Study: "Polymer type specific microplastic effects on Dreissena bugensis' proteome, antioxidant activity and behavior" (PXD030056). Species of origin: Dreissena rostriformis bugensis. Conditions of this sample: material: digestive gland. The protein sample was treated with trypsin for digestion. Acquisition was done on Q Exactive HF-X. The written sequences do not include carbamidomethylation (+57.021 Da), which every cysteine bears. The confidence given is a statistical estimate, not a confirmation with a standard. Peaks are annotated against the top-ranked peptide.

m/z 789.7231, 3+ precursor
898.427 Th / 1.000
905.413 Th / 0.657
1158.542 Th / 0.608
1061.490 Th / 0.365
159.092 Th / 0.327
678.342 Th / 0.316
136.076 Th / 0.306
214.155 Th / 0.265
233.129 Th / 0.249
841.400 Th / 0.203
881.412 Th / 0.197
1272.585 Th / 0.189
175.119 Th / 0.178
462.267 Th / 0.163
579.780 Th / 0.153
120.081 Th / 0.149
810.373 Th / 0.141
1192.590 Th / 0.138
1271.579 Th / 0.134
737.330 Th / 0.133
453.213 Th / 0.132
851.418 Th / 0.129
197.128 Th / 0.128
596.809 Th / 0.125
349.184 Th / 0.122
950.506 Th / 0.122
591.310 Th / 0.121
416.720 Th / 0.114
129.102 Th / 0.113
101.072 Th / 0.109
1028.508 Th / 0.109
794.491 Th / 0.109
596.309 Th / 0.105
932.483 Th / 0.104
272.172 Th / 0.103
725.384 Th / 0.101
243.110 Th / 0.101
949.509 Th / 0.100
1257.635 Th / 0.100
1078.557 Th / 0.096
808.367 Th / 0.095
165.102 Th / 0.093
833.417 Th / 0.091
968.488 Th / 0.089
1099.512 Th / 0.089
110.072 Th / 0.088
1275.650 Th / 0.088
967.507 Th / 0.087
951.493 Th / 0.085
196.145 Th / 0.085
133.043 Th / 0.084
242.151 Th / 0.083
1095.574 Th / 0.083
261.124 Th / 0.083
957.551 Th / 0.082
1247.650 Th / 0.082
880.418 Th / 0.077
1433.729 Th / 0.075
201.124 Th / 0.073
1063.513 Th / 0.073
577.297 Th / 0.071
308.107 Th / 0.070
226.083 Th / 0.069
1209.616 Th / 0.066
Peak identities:
y1 +R	175.119
y3 +SS	349.184
y4 +L	462.267
y5 +E	591.310
y6 +S	678.342
y7 +Y	841.400
y8 +G	898.427
y9 +Y	1061.490
y10 +P	1158.542
y10^2+	579.780
y11 +N	1272.585
y15^2+	851.418
y19^2+	1063.513
b2 +QI	242.151
b9	967.507
b10 +Q	1095.574
b11 +N	1209.616
y8-H2O	880.418
y8-NH3	881.412
b9-H2O	949.509
b9-NH3	950.506
b10-NH3	1078.557
b11-NH3	1192.590
b11-H2O^2+	596.309
b11-NH3^2+	596.809
a1	101.072
a2	214.155
internal IS	201.124
internal PY-CO	233.129
internal QN	243.110
internal PY	261.124
immonium H	110.072
immonium Y	136.076
Candidate: QISLSHTTVQNPYGYSELSSR (prob. 99%)
Mods: none; Formula: C102H159N29O36; Theoretical neutral mass: 2366.1503 Da; Bond coverage: 13 of 20; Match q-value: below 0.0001; Protein: ER membrane protein complex subunit 4 (DPMN_065143, A0A9D4E5V7); Protein positions: 27-47; Stretches of unproven order: Q1-I2, S3-H6, T7-V9